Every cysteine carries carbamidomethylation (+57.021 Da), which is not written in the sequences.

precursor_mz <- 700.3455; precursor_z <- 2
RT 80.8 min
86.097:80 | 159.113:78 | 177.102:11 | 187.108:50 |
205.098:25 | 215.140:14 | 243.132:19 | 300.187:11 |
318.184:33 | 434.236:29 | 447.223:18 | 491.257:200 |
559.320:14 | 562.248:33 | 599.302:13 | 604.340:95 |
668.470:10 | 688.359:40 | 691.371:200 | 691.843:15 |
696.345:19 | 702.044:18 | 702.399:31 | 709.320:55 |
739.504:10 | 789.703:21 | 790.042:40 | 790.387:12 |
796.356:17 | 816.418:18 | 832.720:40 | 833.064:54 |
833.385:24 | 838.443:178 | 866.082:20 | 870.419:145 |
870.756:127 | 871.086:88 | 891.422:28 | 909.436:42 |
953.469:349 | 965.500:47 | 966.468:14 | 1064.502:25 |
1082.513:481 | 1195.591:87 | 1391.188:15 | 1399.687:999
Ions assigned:
86.097	immonium L/I
177.102	a2
205.098	b2
215.140	int IE-CO
243.132	int IE
318.184	b3
434.236	y4
447.223	b4
491.257	y5
562.248	b5
604.340	y6
691.371	y7
709.320	b6
796.356	b7
838.443	y8
891.422	b8-H2O
909.436	b8
953.469	y9
966.468	b9
1064.502	y10-H2O
1082.513	y10
1195.591	y11
1399.687	precursor
Peptide matches:
1. GFIEDFSLGGTTR: secure, 99%
Mods: none | Calculated mass: 1398.6779 Da | Precursor error: -1.1 ppm | Intensity explained: 76% | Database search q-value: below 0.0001 | Order not fixed by the main ion series: G1-F2, G10-R13

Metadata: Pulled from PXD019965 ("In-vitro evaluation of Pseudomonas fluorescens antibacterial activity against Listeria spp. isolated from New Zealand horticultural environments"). Origin (species): Pseudomonas fluorescens. Sample conditions: material: cells; medium: BHI broth; time: 24 h growth; extract: whole-cell lysate, tryptic digest. Digestion of the proteins employed trypsin. Recorded on TripleTOF 6600.